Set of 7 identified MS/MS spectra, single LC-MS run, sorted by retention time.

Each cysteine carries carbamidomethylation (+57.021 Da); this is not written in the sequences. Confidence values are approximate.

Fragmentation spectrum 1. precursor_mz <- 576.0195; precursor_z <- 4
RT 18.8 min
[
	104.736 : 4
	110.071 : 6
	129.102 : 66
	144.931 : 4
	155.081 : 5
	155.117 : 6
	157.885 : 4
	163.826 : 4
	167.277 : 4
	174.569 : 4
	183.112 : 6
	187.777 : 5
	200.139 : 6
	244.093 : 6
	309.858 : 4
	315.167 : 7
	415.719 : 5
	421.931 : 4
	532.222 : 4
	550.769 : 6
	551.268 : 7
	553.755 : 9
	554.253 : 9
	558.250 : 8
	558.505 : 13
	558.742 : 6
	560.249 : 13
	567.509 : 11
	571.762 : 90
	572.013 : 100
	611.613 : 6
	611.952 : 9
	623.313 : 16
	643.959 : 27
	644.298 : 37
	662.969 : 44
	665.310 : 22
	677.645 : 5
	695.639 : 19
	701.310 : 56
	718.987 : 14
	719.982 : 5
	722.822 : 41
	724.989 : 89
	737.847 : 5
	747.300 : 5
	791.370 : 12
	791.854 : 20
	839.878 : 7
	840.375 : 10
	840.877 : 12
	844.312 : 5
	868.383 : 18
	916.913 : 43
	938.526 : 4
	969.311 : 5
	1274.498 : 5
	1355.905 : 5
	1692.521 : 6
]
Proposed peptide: KADGPPGPHDGGDRPSAEARQDA
Confidence in the match: highly likely, 90%
Modifications: none
Chemical formula: C93H145N33O36
Bond coverage: 10 of 22
Matched peaks:
| m/z | ion |
|---|---|
| 572.013 | parent-NH3++++ 13C |
| 571.762 | parent-NH3++++ |
| 724.989 | y22+++ |
| 701.310 | y21+++ |
| 662.969 | y20+++ |
| 916.913 | y18++ |
| 722.822 | y14++ |
| 644.298 | y19+++ 13C |
| 643.959 | y19+++ |
| 665.310 | y13++ |
| 868.383 | y17++ |
| 623.313 | b7 |
| 560.249 | y16+++ |
| 840.877 | y16++ 13C2 |
| 840.375 | y16++ 13C |
| 611.952 | y18+++ 13C |
| 551.268 | y10++ 13C |
| 839.878 | y16++ |
| 315.167 | b3 |
| 110.071 | H immonium |
| 611.613 | y18+++ |
| 183.112 | b2-NH3 |
| 550.769 | y10++ |
| 244.093 | QD internal |
| 200.139 | b2 |
| 155.081 | GP internal |

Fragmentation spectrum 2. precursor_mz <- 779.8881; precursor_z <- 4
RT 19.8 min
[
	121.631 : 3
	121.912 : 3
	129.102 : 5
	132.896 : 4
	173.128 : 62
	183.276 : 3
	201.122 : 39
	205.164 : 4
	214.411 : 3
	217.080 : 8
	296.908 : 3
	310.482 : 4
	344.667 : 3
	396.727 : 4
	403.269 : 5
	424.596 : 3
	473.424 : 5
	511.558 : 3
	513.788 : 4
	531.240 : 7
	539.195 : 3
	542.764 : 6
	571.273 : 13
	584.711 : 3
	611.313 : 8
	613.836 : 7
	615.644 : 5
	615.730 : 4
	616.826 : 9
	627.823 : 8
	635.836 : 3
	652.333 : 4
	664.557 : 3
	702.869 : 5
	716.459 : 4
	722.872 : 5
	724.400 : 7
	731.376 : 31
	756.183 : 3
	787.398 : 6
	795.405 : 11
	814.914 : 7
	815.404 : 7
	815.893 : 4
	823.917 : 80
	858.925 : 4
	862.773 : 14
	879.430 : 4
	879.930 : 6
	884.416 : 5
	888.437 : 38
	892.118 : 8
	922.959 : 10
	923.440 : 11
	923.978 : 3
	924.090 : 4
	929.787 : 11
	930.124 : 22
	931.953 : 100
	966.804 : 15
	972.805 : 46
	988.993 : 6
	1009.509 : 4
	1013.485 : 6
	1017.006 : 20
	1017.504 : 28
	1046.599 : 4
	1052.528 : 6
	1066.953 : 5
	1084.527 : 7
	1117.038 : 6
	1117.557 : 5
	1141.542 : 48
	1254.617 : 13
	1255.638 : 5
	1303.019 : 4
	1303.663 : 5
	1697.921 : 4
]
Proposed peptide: TVENSPKQEAGISEGQGTAGEEEEKKKQK
Confidence in the match: almost certain, 99%
Modifications: none
Chemical formula: C128H214N38O52
Bond coverage: 17 of 28
Matched peaks:
| m/z | ion |
|---|---|
| 931.953 | y17++ |
| 823.917 | y15++ |
| 173.128 | a2 |
| 1141.542 | b11 |
| 972.805 | y27+++ |
| 201.122 | b2 |
| 888.437 | y16++ |
| 731.376 | y13++ |
| 1017.504 | y19++ 13C |
| 930.124 | y26+++ 13C |
| 1017.006 | y19++ |
| 862.773 | y24+++ |
| 571.273 | b11++ |
| 1254.617 | b12 |
| 795.405 | y14++ |
| 923.440 | y17-NH3++ |
| 929.787 | y26+++ |
| 922.959 | y17-H2O++ |
| 616.826 | y10++ |
| 217.080 | SE internal |
| 627.823 | b12++ |
| 611.313 | PKQEAG internal |
| 814.914 | y15-H2O++ |
| 1084.527 | b10 |
| 531.240 | b5 |
| 815.404 | y15-NH3++ |
| 542.764 | b10++ |
| 1117.038 | y21++ |
| 1013.485 | b9 |
| 1052.528 | y20++ |
| 879.930 | y16-NH3++ |
| 722.872 | y13-NH3++ |
| 1303.663 | y11 |
| 403.269 | y3 |
| 702.869 | y12++ |
| 129.102 | y1-H2O |
| 1046.599 | y8 |
| 879.430 | y16-H2O++ |
| 652.333 | y11++ |

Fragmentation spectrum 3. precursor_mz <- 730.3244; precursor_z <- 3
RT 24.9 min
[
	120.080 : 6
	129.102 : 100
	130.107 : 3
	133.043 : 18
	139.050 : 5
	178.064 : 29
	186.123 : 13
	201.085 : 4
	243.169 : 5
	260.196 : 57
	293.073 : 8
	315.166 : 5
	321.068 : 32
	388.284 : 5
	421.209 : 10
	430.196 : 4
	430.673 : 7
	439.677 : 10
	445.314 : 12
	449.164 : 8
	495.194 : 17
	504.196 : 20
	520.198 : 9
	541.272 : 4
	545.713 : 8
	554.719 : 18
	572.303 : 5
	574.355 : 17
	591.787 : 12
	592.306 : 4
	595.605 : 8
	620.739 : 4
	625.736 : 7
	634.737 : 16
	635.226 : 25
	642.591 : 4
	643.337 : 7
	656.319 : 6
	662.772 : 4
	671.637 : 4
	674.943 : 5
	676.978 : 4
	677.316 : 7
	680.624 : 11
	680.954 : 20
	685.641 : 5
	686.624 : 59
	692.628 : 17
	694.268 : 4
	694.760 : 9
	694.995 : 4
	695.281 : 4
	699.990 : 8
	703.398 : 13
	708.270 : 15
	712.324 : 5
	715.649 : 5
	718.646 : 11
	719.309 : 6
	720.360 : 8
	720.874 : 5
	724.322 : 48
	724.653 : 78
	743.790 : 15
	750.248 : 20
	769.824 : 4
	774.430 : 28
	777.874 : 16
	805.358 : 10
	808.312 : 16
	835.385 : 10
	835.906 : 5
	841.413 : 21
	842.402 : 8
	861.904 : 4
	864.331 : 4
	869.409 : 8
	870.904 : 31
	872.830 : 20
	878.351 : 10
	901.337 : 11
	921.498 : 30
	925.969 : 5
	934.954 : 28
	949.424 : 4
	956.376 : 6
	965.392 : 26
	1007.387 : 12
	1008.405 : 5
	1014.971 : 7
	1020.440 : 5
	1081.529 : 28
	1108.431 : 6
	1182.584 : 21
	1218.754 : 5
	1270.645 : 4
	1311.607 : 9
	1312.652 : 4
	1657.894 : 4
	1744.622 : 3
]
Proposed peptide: CCKADDKETCFAEEGKKL
Confidence in the match: almost certain, 99%
Modifications: only the fixed ones
Chemical formula: C89H145N25O33S3
Bond coverage: 16 of 17
Matched peaks:
| m/z | ion |
|---|---|
| 724.653 | parent-NH3+++ |
| 260.196 | y2 |
| 724.322 | parent-H2O+++ |
| 321.068 | b2 |
| 870.904 | y15++ |
| 921.498 | y8 |
| 934.954 | y16++ |
| 1081.529 | y9 |
| 774.430 | y7 |
| 965.392 | b16++ |
| 635.226 | b5 |
| 1182.584 | y10 |
| 872.830 | b14++ |
| 504.196 | b8++ |
| 750.248 | b6 |
| 554.719 | b9++ |
| 133.043 | a1 |
| 574.355 | y5 |
| 495.194 | b8-H2O++ |
| 634.737 | b10++ |
| 808.312 | b13++ |
| 777.874 | y13++ |
| 708.270 | b11++ |
| 743.790 | b12++ |
| 186.123 | GK internal |
| 703.398 | y6 |
| 1007.387 | b8 |
| 591.787 | y10++ |
| 445.314 | y4 |
| 901.337 | b15++ |
| 439.677 | b7++ |
| 835.385 | y14++ |
| 878.351 | b7 |
| 1311.607 | y11 |
| 520.198 | b4 |
| 720.360 | y12++ |
| 293.073 | a2 |
| 449.164 | b3 |
| 545.713 | b9-H2O++ |
| 1014.971 | y17++ |
| 625.736 | b10-H2O++ |
| 677.316 | y17+++ 13C |
| 430.673 | b7-H2O++ |
| 1108.431 | b9 |
| 120.080 | F immonium |
| 656.319 | y11++ |
| 956.376 | b16-H2O++ |
| 315.166 | KAD internal |
| 243.169 | y2-NH3 |
| 1020.440 | b17-H2O++ |
| 541.272 | y9++ |
| 861.904 | y15-H2O++ |
| 676.978 | y17+++ |
| 864.331 | b14-NH3++ |
| 201.085 | AE internal |

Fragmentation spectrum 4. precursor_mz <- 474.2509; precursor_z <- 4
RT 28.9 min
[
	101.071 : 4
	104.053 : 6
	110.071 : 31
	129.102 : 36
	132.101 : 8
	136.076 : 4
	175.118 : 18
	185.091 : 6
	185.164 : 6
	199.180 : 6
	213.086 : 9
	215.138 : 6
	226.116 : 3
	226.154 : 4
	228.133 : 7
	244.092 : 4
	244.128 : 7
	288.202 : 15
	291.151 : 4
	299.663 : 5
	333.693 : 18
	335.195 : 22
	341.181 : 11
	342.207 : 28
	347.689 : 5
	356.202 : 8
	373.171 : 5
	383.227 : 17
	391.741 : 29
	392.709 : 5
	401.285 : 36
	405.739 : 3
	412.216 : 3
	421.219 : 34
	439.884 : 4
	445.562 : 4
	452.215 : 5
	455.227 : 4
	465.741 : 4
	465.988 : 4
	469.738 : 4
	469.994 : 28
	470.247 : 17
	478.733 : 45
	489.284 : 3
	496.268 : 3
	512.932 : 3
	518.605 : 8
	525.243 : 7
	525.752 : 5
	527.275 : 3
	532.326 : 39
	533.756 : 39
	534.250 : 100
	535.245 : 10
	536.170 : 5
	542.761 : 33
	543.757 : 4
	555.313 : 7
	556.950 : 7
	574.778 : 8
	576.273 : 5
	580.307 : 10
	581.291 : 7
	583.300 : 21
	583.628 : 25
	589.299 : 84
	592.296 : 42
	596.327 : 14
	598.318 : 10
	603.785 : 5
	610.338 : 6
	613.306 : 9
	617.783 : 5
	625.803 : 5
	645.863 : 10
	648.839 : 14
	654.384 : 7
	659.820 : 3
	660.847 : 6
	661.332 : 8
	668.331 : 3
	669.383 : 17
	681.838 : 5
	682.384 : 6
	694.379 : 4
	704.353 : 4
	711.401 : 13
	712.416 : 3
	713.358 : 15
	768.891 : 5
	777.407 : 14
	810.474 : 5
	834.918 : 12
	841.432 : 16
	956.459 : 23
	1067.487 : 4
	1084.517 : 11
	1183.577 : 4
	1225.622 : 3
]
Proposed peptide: KPDKEIVQDGDHMIIR
Confidence in the match: almost certain, 99%
Modifications: none
Chemical formula: C81H136N24O26S
Bond coverage: 15 of 15
Matched peaks:
| m/z | ion |
|---|---|
| 534.250 | y9-NH3++ |
| 589.299 | y15+++ |
| 478.733 | y8++ |
| 592.296 | y10++ |
| 532.326 | y4 |
| 533.756 | y9-H2O++ |
| 401.285 | y3 |
| 421.219 | y7++ |
| 542.761 | y9++ |
| 110.071 | H immonium |
| 469.994 | parent-NH3++++ |
| 956.459 | y8 |
| 335.195 | y5++ |
| 175.118 | y1 |
| 470.247 | parent-NH3++++ 13C |
| 669.383 | y5 |
| 841.432 | y7 |
| 713.358 | y12++ |
| 288.202 | y2 |
| 777.407 | y13++ |
| 648.839 | y11++ |
| 711.401 | b6 |
| 834.918 | y14++ |
| 341.181 | b3 |
| 1084.517 | y9 |
| 580.307 | b5-H2O |
| 598.318 | b5 |
| 613.306 | b11++ |
| 213.086 | PD internal |
| 356.202 | b6++ |
| 518.605 | y13+++ |
| 556.950 | y14+++ |
| 244.128 | DK internal |
| 581.291 | b5-NH3 |
| 228.133 | VQ internal |
| 104.053 | M immonium |
| 185.091 | PD-CO internal |
| 681.838 | b12++ |
| 392.709 | y6++ |
| 373.171 | DKE internal |
| 347.689 | b6-NH3++ |
| 810.474 | b7 |
| 768.891 | y13-NH3++ |
| 299.663 | b5++ |
| 291.151 | b5-NH3++ |
| 1067.487 | y9-NH3 |
| 694.379 | b6-NH3 |
| 704.353 | y12-H2O++ |
| 101.071 | Q immonium |
| 1183.577 | y10 |
| 244.092 | QD internal |
| 226.154 | b2 |
| 405.739 | b7++ |
| 412.216 | y7-H2O++ |
| 527.275 | b9++ |

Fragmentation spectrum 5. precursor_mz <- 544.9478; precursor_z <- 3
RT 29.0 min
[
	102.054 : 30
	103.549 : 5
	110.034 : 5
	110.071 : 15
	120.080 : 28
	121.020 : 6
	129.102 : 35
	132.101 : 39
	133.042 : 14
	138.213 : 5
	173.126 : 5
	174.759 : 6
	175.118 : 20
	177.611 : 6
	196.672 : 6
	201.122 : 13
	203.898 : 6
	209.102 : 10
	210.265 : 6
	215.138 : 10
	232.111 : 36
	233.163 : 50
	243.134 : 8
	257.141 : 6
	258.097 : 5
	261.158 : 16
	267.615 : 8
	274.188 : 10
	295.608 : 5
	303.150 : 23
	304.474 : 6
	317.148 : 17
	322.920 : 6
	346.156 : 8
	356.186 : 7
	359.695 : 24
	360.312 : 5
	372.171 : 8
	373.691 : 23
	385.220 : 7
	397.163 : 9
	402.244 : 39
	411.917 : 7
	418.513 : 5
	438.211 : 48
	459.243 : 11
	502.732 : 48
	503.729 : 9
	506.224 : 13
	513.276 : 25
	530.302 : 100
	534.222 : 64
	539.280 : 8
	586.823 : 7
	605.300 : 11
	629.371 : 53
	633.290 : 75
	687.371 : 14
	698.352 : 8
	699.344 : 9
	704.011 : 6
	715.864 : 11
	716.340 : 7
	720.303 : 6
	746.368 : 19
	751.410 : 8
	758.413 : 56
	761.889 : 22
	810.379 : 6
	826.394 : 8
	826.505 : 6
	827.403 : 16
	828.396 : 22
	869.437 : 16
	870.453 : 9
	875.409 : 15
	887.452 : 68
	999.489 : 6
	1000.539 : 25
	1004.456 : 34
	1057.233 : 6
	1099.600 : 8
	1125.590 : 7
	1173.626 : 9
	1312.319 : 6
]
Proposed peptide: CVHHVLEEVQQVR
Confidence in the match: almost certain, 99%
Modifications: only the fixed ones
Chemical formula: C69H113N23O21S
Bond coverage: 11 of 12
Matched peaks:
| m/z | ion |
|---|---|
| 530.302 | y4 |
| 633.290 | b5 |
| 887.452 | y7 |
| 534.222 | b4 |
| 758.413 | y6 |
| 629.371 | y5 |
| 438.211 | b7++ |
| 502.732 | b8++ |
| 402.244 | y3 |
| 232.111 | a2 |
| 1004.456 | b8 |
| 102.054 | E immonium |
| 513.276 | y4-NH3 |
| 1000.539 | y8 |
| 373.691 | b6++ |
| 175.118 | y1 |
| 746.368 | b6 |
| 317.148 | b5++ |
| 869.437 | y7-H2O |
| 875.409 | b7 |
| 110.071 | H immonium |
| 133.042 | a1 |
| 687.371 | y11++ |
| 506.224 | a4 |
| 605.300 | a5 |
| 215.138 | LE-CO internal |
| 274.188 | y2 |
| 397.163 | b3 |
| 243.134 | LE internal |
| 267.615 | b4++ |
| 1099.600 | y9 |
| 385.220 | y3-NH3 |
| 257.141 | y4-NH3++ |

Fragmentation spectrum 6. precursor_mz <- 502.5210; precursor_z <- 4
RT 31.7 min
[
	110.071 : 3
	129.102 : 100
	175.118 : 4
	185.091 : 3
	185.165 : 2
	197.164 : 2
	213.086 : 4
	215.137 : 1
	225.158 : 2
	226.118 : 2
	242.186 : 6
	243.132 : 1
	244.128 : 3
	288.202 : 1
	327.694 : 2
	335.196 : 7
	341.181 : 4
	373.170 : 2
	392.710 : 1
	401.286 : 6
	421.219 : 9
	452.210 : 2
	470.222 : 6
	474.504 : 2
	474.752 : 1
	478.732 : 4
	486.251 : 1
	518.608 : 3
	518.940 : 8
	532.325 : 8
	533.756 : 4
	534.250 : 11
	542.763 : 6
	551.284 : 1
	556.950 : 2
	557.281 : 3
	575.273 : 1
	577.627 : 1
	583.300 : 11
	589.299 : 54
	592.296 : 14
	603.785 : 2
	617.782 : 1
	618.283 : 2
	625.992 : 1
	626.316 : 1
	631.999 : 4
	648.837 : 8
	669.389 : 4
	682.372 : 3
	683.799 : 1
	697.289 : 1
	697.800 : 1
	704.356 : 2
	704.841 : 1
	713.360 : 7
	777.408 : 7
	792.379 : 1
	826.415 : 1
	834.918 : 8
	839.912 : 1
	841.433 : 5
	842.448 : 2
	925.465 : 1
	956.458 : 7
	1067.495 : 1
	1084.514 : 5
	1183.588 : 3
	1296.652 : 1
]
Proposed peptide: LKPDKEIVQDGDHMIIR
Confidence in the match: almost certain, 99%
Modifications: none
Chemical formula: C87H147N25O27S
Bond coverage: 16 of 16
Matched peaks:
| m/z | ion |
|---|---|
| 589.299 | y15+++ |
| 592.296 | y10++ |
| 534.250 | y9-NH3++ |
| 421.219 | y7++ |
| 648.837 | y11++ |
| 532.325 | y4 |
| 834.918 | y14++ |
| 777.408 | y13++ |
| 956.458 | y8 |
| 335.196 | y5++ |
| 713.360 | y12++ |
| 242.186 | b2 |
| 401.286 | y3 |
| 470.222 | y8-NH3++ |
| 542.763 | y9++ |
| 1084.514 | y9 |
| 841.433 | y7 |
| 478.732 | y8++ |
| 533.756 | y9-H2O++ |
| 669.389 | y5 |
| 175.118 | y1 |
| 341.181 | KPD internal |
| 213.086 | PD internal |
| 631.999 | y16+++ |
| 244.128 | DK internal |
| 185.091 | PD-CO internal |
| 557.281 | y14+++ 13C |
| 110.071 | H immonium |
| 1183.588 | y10 |
| 518.608 | y13+++ |
| 682.372 | PDKEIV internal |
| 704.356 | y12-H2O++ |
| 556.950 | y14+++ |
| 225.158 | b2-NH3 |
| 373.170 | DKE internal |
| 1067.495 | y9-NH3 |
| 826.415 | y14-NH3++ |
| 288.202 | y2 |
| 704.841 | y12-NH3++ |
| 243.132 | EI internal |
| 392.710 | y6++ |
| 215.137 | EI-CO internal |

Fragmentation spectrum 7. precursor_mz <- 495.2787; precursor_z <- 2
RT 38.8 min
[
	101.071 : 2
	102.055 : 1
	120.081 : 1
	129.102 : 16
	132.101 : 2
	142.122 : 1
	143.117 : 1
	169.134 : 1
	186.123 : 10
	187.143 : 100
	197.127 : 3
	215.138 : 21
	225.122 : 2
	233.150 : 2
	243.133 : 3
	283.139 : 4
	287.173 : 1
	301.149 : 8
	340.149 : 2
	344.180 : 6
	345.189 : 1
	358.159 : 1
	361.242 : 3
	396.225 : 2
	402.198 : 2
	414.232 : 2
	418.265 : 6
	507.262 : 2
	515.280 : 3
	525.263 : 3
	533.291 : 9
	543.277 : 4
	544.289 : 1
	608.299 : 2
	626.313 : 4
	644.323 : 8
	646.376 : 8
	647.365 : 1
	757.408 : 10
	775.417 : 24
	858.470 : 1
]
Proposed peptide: TIELDGKTI
Confidence in the match: almost certain, 99%
Modifications: none
Chemical formula: C43H76N10O16
Bond coverage: 7 of 8
Matched peaks:
| m/z | ion |
|---|---|
| 187.143 | a2 |
| 775.417 | y7 |
| 215.138 | b2 |
| 757.408 | b7 |
| 186.123 | GK internal |
| 533.291 | y5 |
| 646.376 | y6 |
| 301.149 | DGK internal |
| 344.180 | b3 |
| 418.265 | y4 |
| 197.127 | b2-H2O |
| 361.242 | y3 |
| 515.280 | y5-H2O |
| 243.133 | IE internal |
| 132.101 | y1 |
| 225.122 | IE-H2O internal |
| 233.150 | y2 |
| 414.232 | LDGK internal |
| 340.149 | ELD-H2O internal |
| 402.198 | DGKT internal |
| 358.159 | ELD internal |
| 287.173 | GKT internal |
| 102.055 | E immonium |

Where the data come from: The sample originates from Homo sapiens. The data were collected using HCD fragmentation.